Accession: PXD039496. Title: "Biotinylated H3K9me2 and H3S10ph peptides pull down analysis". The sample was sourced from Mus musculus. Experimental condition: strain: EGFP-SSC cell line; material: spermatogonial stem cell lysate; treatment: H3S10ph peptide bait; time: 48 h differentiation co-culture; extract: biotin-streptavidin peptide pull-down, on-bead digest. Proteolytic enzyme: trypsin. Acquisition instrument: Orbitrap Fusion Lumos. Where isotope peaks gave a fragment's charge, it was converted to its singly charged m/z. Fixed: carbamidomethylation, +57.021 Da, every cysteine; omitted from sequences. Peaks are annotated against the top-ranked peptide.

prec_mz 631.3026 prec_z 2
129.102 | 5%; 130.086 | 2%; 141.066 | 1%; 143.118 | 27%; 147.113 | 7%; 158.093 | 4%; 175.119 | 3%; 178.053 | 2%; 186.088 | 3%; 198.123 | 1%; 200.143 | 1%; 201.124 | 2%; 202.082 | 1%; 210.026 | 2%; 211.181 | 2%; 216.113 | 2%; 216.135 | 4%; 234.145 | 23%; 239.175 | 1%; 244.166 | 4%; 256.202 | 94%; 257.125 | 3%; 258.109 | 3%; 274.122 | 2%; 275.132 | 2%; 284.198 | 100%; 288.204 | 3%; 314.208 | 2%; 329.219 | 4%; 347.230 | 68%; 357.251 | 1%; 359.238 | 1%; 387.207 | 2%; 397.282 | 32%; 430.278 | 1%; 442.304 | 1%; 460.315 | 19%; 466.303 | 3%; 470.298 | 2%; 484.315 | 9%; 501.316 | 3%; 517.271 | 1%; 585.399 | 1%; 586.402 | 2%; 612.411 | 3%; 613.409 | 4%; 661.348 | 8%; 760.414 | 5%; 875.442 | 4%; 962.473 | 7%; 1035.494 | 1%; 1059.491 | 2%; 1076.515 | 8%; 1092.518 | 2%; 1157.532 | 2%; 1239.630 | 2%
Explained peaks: 175.12 y1, 288.20 y2, 359.24 y3, 430.28 y4, 501.32 y5, 661.35 y6, 760.41 y7, 875.44 y8, 962.47 y9, 1076.52 y10, 186.09 b2, 1059.49 y10-17, 158.09 a2
Assignment: NANSDVCAAALR
Match probability: 90%
Also possible: none close
Mods: only the fixed ones | Precursor mass error: +2.0 ppm | Explained intensity: 10% | Bond coverage: 10 of 11 | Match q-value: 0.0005 | Protein: Proline-, glutamic acid- and leucine-rich protein 1 (Pelp1, Q9DBD5) | Position in protein: 517-528 | Residues the ladder does not order: N1-A2